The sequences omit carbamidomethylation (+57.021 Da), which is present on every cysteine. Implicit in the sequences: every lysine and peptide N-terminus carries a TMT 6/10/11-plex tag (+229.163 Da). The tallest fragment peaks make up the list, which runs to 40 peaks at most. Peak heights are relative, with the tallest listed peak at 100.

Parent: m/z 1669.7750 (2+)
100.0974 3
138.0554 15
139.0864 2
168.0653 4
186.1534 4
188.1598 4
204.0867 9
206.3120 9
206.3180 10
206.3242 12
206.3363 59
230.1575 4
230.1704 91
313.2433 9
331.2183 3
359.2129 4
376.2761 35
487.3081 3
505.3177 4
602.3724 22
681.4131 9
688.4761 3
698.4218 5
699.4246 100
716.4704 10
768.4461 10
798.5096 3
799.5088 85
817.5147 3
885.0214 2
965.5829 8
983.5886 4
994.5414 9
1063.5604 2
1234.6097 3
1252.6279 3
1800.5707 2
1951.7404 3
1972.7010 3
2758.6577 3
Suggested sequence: EKT(+79.97)PS(+79.97)PKEEDEEPES(+79.97)PPEK
Match confidence: confident, 99%
Mass error: -3.4 ppm | Matched intensity: 68% | Source protein: Nuclear ubiquitous casein and cyclin-dependent kinase substrate 1 (NUCKS1, Q9H1E3) | Residues: 200-218 | Observed mass: 3337.535 Da | Order taken from the database: T3-P4, S5-S15
Assigned peaks: 376.2761 y(1); 505.3177 y(2); 602.3724 y(3); 699.4246 y(4); 359.2129 b(1); 716.4704 b(2); 994.5414 b(4); 487.3081 y(2)-H2O; 681.4131 y(4)-H2O; 768.4461 y(5)-H3PO4; 1252.6279 y(9)-H3PO4; 799.5088 b(3)-H3PO4; 1063.5604 b(5)-H3PO4; 331.2183 a(1); 688.4761 a(2); 230.1704 tag ion

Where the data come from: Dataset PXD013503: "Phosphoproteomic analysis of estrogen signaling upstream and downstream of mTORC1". The sample material stems from Homo sapiens. Sample conditions: strain: MCF-7; material: cells; mixed conditions: estrogen; estrogen plus rapamycin. MS instrument: Q Exactive.